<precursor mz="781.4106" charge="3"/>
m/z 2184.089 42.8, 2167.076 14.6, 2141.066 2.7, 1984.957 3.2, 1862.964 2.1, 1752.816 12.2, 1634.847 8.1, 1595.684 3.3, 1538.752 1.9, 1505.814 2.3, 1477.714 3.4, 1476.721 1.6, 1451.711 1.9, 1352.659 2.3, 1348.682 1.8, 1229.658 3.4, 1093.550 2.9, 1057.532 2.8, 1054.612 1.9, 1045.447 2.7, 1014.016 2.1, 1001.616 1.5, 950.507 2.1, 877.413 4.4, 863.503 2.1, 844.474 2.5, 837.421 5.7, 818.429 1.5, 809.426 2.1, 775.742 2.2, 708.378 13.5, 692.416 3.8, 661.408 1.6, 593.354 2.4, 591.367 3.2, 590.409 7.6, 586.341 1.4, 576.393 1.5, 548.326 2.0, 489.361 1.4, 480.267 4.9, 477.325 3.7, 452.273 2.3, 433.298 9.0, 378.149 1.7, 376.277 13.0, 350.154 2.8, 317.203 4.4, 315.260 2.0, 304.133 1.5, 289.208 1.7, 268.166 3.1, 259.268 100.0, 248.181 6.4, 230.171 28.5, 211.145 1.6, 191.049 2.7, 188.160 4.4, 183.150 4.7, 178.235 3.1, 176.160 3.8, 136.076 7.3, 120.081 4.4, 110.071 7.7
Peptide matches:
1. (tmt)-SYLDELYGTSVSADLTK(tmt) + a sodium ion in place of a proton (+21.982 Da) (site open): probable
Protein: Probable inactive metalloprotease YmfF (ymfF, O31764) | Residues: 67-83 | Measured neutral mass: 2341.210 Da
Assignments:
* 136.076 = immonium Y
* 230.171 = whole tag
* 289.208 = a1
* 317.203 = b1
* 376.277 = y1
* 452.273 = a2
* 477.325 = y2
* 480.267 = b2
* 590.409 = y3
* 593.354 = b3
* 708.378 = b4
* 775.742 = p-NH3+++
* 809.426 = a5
* 837.421 = b5
* 950.507 = b6
* 1229.658 = y10
* 1505.814 = y12
* 1634.847 = y13
* 1752.816 = b14
* 1862.964 = y15

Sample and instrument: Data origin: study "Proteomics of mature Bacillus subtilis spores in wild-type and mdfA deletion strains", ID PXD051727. Organism(s): Bacillus subtilis PY79. Sample conditions: strain: PY79; material: mature spores; extract: high pH reversed-phase peptide fraction; fraction: 4. Peptides were produced with trypsin as the protease. Instrument for these spectra: Orbitrap Fusion.